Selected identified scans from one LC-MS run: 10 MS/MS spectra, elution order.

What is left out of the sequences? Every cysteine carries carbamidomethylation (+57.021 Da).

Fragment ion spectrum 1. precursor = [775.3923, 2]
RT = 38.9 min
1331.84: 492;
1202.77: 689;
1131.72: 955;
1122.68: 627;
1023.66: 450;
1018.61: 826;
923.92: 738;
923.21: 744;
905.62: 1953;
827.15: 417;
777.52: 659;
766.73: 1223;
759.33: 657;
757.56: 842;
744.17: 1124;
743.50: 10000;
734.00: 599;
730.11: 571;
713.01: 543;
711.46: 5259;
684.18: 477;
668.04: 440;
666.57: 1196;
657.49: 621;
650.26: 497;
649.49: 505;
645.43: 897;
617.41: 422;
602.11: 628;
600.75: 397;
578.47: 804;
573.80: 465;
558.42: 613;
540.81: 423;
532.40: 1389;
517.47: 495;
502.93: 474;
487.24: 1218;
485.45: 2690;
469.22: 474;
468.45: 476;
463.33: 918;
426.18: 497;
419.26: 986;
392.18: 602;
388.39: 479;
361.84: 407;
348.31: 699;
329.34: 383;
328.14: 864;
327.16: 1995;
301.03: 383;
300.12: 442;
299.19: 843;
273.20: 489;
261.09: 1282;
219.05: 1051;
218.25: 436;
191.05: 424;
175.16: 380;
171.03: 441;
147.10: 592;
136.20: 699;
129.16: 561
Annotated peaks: 129.16 (y1-H2O), 147.10 (y1), 191.05 (a2), 219.05 (b2), 261.09 (y3), 348.31 (b3), 392.18 (y4), 419.26 (b4), 463.33 (y5), 487.24 (b9(2+)), 532.40 (b5), 578.47 (y6), 602.11 (y12(2+)), 617.41 (a6), 645.43 (b6), 649.49 (y7), 666.57 (y13(2+)), 759.33 (y8-H2O), 766.73 (parent-H2O(2+)), 777.52 (y8), 905.62 (y9), 1018.61 (y10), 1131.72 (y11), 1202.77 (y12), 1331.84 (y13)
Hits: {"M(ox)AEALIQKADAMGGK": "very strong, 99%"}
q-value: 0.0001
From protein: CoA ester lyase (mclA, P71503)

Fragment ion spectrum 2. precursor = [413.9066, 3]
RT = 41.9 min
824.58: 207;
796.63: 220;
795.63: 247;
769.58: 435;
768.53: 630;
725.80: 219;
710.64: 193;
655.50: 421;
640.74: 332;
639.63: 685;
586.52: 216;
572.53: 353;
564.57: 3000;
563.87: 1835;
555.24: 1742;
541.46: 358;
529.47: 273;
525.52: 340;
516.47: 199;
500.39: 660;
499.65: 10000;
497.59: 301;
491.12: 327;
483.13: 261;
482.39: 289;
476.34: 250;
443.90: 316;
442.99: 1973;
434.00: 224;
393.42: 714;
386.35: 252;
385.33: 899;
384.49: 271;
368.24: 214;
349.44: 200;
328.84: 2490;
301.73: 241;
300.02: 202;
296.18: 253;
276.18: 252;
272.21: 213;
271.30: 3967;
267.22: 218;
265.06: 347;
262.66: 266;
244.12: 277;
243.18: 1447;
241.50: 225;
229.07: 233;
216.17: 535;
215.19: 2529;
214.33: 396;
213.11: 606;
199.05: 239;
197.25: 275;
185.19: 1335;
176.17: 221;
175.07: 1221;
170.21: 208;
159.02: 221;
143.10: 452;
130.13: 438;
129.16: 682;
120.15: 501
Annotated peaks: 175.07 (y1), 215.19 (a2), 243.18 (b2), 271.30 (y4(2+) or y2-NH3), 328.84 (y5(2+)), 385.33 (y3), 386.35 (y3+i), 393.42 (y6(2+)), 442.99 (y7(2+)), 499.65 (y8(2+)), 541.46 (y4), 555.24 (y9-H2O(2+) or y9-NH3(2+)), 563.87 (y9(2+))
Hits: {"LELVEDRPIR": "very strong, 99%"}
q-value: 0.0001

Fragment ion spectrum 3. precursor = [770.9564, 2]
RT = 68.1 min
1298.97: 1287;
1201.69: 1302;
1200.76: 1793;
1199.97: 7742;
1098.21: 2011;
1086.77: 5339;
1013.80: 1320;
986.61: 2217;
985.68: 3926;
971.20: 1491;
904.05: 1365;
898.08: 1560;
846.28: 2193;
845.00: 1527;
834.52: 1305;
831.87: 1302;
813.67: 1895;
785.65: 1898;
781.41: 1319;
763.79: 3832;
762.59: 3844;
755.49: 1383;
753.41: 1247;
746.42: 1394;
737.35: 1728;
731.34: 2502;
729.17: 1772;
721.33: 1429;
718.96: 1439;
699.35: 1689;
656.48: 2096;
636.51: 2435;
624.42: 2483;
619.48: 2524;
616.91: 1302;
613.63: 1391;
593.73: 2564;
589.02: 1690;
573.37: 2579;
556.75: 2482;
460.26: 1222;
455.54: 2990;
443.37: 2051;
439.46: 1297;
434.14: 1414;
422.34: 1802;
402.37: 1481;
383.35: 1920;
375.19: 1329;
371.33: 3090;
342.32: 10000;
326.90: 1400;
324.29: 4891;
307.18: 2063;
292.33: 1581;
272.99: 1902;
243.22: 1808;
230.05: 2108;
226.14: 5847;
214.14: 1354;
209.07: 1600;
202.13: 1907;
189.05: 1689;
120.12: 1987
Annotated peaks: 226.14 (b2-NH3), 243.22 (b2), 324.29 (b3-H2O), 342.32 (b3), 383.35 (y3-H2O), 455.54 (b4), 656.48 (y6), 785.65 (y7), 985.68 (y9), 986.61 (y9+i), 1086.77 (y10), 1199.97 (y11), 1298.97 (y12)
Hits: {"NKVITAEEAIALIR": "strong, 90%"}
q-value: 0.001

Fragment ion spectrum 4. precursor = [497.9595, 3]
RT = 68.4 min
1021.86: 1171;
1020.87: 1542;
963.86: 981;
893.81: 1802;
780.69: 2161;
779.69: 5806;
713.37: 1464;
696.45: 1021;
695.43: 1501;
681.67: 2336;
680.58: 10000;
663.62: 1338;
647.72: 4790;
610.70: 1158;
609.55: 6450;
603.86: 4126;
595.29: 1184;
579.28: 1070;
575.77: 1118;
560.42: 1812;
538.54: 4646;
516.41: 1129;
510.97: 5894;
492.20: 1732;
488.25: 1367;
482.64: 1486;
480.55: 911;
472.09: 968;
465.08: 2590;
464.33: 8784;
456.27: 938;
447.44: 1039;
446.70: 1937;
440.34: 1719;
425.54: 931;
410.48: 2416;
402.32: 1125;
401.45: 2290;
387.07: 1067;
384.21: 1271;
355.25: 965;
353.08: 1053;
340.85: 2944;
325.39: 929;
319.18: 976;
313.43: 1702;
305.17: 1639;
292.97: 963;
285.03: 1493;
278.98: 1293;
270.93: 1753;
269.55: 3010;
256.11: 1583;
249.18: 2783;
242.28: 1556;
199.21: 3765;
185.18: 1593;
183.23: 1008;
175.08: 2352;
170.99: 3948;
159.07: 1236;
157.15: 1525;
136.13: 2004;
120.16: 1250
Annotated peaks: 199.21 (b2), 401.45 (y3), 464.33 (y14(3+)), 482.64 (y9(2+)), 492.20 (parent-H2O(3+)), 510.97 (y10(2+)), 538.54 (y4), 560.42 (y11(2+)), 603.86 (y12(2+)), 609.55 (y5), 610.70 (y5+i), 647.72 (y13(2+)), 680.58 (y6), 681.67 (y6+i), 779.69 (y7), 780.69 (y7+i), 963.86 (y9), 1020.87 (y10), 1021.86 (y10+i)
Hits: {"TPSSVGALVAAHLLR": "very strong, 99%"}
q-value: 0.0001

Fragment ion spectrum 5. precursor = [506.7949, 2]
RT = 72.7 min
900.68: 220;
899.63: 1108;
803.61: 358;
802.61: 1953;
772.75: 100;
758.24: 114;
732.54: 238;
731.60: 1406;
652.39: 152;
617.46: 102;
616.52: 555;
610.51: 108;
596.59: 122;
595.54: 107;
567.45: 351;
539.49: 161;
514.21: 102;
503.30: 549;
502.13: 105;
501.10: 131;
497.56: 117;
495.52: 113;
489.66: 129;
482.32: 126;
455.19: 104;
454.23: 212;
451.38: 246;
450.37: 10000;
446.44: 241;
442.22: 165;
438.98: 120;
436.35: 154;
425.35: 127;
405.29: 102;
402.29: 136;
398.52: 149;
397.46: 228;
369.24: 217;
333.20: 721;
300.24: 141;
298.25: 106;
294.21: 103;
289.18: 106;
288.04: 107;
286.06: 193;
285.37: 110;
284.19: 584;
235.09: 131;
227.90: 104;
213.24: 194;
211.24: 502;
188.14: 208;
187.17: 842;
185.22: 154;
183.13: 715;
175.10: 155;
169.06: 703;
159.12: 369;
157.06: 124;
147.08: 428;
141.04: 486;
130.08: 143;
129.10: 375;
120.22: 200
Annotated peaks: 159.12 (immonium W), 183.13 (a2), 211.24 (b2), 333.20 (y2), 369.24 (a4), 397.46 (b4), 446.44 (y3), 450.37 (y8(2+)), 503.30 (y4), 567.45 (b6), 616.52 (y5), 617.46 (y5+i), 731.60 (y6), 732.54 (y6+i), 802.61 (y7), 803.61 (y7+i), 899.63 (y8), 900.68 (y8+i)
Hits: {"LPADLGLWK": "very strong, 99%"}
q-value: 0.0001

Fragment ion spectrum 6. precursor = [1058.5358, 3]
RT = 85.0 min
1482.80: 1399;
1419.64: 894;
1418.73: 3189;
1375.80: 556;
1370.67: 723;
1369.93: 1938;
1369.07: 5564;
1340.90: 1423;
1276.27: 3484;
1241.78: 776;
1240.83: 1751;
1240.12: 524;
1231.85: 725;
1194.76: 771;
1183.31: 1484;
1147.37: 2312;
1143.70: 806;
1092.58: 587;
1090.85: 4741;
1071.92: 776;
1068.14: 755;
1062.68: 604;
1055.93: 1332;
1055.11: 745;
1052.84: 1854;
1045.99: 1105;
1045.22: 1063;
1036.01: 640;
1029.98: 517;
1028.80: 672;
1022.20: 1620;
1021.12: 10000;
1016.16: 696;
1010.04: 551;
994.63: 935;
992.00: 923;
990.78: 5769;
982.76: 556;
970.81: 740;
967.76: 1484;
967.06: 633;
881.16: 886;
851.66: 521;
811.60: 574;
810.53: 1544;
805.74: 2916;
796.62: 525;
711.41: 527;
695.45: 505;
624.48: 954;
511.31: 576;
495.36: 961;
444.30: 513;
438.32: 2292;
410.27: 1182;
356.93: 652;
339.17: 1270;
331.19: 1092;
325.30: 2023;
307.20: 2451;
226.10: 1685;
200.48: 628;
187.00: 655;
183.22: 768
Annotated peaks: 183.22 (a2), 307.20 (y2), 339.17 (b3), 410.27 (a4), 438.32 (b4), 495.36 (b5), 624.48 (b6), 695.45 (b7), 711.41 (y6), 805.74 (y14(2+)), 810.53 (b8), 811.60 (b8+i), 967.06 (b19(2+)), 990.78 (y18(2+)), 994.63 (b10), 1021.12 (y29(3+)), 1045.99 (y19-H2O(2+)), 1052.84 (parent-H2O(3+)), 1055.11 (y19(2+)), 1090.85 (y20(2+)), 1147.37 (y21(2+)), 1194.76 (b12), 1240.12 (y23(2+)), 1369.07 (y26(2+)), 1375.80 (b27-H2O(2+))
Hits: {"LPQVGEADAIAEPSADLRVPFAQSGTFVCK": "very strong, 99%"}
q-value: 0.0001
From protein: GcrA cell cycle regulator (BK022_05830, A0A1S1PBN2)

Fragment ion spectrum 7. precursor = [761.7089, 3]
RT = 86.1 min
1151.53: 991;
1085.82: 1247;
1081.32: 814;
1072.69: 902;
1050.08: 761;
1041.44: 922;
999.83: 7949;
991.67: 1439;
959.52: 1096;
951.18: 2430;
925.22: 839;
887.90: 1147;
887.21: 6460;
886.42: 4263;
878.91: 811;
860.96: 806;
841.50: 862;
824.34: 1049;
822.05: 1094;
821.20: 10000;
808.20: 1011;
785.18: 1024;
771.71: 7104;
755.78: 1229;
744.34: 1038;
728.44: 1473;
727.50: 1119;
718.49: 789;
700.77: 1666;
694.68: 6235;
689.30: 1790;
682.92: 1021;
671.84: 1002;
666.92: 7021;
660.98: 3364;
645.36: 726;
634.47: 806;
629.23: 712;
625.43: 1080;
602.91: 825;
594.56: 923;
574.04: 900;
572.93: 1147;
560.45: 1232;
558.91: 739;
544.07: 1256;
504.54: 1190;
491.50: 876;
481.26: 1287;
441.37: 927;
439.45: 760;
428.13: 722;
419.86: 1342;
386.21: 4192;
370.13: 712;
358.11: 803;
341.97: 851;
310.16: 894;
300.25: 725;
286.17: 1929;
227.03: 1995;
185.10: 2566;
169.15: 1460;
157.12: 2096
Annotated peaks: 157.12 (a2 or y1-H2O), 185.10 (b2), 286.17 (b3), 300.25 (y3-NH3), 386.21 (y7(2+)), 572.93 (y10(2+)), 666.92 (y17(3+)), 755.78 (parent-H2O(3+)), 771.71 (y13(2+)), 821.20 (y14(2+)), 886.42 (y8), 951.18 (y16(2+)), 999.83 (y17(2+)), 1050.08 (y18(2+)), 1085.82 (y19(2+))
Hits: {"LATPEMVSYFEEDLRANAAR": "strong, 90%"}
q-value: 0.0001

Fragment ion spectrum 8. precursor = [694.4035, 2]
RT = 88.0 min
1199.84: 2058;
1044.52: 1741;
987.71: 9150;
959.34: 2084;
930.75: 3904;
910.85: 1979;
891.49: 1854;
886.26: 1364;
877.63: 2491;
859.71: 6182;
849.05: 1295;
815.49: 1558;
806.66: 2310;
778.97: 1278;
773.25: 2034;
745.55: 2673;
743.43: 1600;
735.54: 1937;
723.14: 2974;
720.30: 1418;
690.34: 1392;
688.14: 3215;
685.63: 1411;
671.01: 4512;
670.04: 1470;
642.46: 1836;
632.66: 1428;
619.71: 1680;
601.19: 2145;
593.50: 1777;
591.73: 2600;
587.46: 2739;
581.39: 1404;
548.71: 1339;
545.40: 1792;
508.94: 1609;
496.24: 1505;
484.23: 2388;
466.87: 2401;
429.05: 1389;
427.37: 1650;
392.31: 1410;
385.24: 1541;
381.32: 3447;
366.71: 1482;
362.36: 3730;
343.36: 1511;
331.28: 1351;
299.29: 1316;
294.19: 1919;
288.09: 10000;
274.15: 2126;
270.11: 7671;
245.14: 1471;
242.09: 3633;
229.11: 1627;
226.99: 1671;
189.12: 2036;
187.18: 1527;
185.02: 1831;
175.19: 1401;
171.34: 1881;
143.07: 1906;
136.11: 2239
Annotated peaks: 171.34 (b2-H2O), 189.12 (b2), 270.11 (b3-H2O), 288.09 (b3), 331.28 (y3), 632.66 (y6), 642.46 (b7), 685.63 (parent-H2O(2+)), 859.71 (y8), 930.75 (y9), 987.71 (y10), 1199.84 (y12)
Hits: {"TSVIGAINMLGLAK": "very strong, 99%"}
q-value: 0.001

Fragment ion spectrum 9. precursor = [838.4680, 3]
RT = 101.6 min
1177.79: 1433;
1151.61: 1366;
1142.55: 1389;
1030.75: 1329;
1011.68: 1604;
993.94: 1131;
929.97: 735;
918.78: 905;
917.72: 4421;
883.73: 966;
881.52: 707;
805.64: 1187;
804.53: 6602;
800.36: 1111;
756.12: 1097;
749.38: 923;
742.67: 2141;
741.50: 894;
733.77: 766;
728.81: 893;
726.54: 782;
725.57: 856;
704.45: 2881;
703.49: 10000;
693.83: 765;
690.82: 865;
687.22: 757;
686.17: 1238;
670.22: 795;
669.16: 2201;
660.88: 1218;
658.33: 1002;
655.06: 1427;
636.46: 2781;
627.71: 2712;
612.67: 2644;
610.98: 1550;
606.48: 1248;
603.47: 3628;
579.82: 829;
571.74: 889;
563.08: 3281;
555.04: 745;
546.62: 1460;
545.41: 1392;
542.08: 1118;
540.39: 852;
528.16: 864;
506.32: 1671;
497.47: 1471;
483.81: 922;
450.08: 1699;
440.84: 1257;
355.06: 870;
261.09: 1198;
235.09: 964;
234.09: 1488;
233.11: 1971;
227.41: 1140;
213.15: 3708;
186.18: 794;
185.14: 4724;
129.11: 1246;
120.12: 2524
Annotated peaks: 120.12 (immonium F), 129.11 (y1-H2O), 185.14 (a2), 213.15 (b2), 603.47 (b11-H2O(2+)), 606.48 (y6), 612.67 (b11(2+)), 669.16 (b12(2+)), 703.49 (y7), 704.45 (y7+i), 733.77 (b13-H2O(2+)), 742.67 (b13(2+)), 804.53 (y8), 805.64 (y8+i), 881.52 (a8), 917.72 (y9), 918.78 (y9+i), 1030.75 (y10), 1151.61 (y21(2+)), 1177.79 (y11)
Hits: {"IVPEKNDLNSLLFLLTPGVESSK": "strong, 90%"}
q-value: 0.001

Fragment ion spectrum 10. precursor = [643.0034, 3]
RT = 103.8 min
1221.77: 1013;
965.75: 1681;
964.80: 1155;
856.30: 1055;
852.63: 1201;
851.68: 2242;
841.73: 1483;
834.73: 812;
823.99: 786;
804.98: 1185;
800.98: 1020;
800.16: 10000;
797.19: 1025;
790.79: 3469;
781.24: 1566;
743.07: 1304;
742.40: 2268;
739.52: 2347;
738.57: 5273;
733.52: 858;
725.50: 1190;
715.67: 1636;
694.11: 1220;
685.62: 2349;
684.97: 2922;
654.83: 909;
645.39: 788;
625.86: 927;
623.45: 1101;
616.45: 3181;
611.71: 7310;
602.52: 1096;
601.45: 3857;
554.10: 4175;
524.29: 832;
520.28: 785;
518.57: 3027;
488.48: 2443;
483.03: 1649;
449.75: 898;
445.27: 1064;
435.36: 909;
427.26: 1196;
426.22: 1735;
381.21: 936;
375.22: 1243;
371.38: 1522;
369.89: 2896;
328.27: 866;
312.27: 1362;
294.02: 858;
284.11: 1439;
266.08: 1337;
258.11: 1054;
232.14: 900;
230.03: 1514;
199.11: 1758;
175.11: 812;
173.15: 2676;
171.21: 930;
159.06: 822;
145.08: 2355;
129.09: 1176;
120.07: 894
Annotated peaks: 120.07 (immonium F), 175.11 (y1), 199.11 (b2-H2O), 312.27 (b3-H2O), 369.89 (y10(3+) or y6(2+)), 375.22 (y3), 445.27 (b4), 483.03 (y8(2+)), 488.48 (y4), 518.57 (y9(2+)), 554.10 (y10(2+)), 601.45 (y5), 602.52 (y5+i), 611.71 (y11(2+)), 684.97 (y12(2+)), 738.57 (y6), 739.52 (y6+i), 742.40 (y13(2+)), 790.79 (y14-H2O(2+)), 851.68 (y7), 852.63 (y7+i), 856.30 (y15(2+)), 964.80 (y8), 1221.77 (y11)
Hits: {"ESIDNFDAALIHLLAER": "very strong, 99%"}
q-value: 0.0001

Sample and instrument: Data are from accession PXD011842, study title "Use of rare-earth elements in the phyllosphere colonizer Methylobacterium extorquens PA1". The sample is from Methylorubrum extorquens PA1. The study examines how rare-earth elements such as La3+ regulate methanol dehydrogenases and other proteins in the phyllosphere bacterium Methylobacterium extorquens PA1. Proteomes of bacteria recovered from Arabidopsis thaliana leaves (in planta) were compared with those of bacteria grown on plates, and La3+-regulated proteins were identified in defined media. Sample details: strain: PA1; material: bacterial cells. Protease: trypsin. The instrument in this experiment was Orbitrap Fusion; ions were fragmented by HCD. Expect fragment mass errors of up to 0.5 m/z.